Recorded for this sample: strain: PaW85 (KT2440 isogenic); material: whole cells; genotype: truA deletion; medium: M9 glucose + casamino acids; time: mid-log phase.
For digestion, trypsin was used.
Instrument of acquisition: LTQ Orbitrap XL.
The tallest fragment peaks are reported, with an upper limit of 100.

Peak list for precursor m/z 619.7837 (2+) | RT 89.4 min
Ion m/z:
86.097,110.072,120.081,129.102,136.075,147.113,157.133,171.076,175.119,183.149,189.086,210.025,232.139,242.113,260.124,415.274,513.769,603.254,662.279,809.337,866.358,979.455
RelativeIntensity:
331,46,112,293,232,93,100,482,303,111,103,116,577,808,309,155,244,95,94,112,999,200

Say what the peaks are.
  86.10 imm L/I
  120.08 imm F
  171.08 b(2)-H2O
  175.12 y(1)
  189.09 b(2)
  242.11 b(3)-H2O
  260.12 b(3)
  662.28 y(5)
  809.34 y(6)
  866.36 y(7)
  979.46 y(8)

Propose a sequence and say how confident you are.
STALGFDDQER
Estimated probability: 99%

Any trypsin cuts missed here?
No site was missed.